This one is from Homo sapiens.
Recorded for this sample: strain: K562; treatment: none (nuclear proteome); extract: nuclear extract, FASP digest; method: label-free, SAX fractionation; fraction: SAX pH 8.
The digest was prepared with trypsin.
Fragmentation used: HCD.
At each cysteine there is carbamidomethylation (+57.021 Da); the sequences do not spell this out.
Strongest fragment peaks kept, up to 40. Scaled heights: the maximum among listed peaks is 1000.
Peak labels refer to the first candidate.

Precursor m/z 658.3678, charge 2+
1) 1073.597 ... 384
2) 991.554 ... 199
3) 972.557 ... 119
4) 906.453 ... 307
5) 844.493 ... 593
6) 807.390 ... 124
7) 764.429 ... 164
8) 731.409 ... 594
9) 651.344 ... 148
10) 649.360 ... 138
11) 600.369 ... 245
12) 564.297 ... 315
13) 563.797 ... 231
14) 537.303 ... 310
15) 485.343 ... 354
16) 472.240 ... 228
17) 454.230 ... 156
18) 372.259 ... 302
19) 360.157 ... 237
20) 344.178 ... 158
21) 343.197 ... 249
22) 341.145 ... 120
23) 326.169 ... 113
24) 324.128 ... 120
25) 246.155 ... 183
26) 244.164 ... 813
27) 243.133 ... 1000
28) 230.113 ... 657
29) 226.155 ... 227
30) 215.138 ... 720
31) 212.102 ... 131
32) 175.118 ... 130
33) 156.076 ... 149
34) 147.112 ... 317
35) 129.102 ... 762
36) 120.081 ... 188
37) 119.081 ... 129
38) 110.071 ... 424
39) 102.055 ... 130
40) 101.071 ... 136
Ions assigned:
* 147.11 = y1+
* 244.16 = y2+
* 372.26 = y3+
* 485.34 = y4+
* 600.37 = y5+
* 731.41 = y6+
* 844.49 = y7+
* 972.56 = y8+
* 1073.60 = y9+
* 537.30 = y9++
* 243.13 = b2+
* 344.18 = b3+
* 472.24 = b4+
* 129.10 = y1-H2O+
* 226.16 = y2-H2O+
* 326.17 = b3-H2O+
* 454.23 = b4-H2O+
* 215.14 = a2+
* 649.36 = parent-H2O++
* 212.10 = internal TQ-H2O
* 230.11 = internal TQ
* 343.20 = internal TQI
* 360.16 = internal IMD
* 101.07 = imm(Q)
* 102.06 = imm(E)
Matches:
#1 IETQIMDIKPK (prob. 0.99)
PTMs: none; Chemical formula: C58H102N14O18S; Intensity explained: 76%; Backbone bonds with an ion: 9 of 10; Protein: Kinesin-like protein KIF20B (KIF20B, Q96Q89); Observed mass: 1314.721 Da; Order taken from the database: I1-E2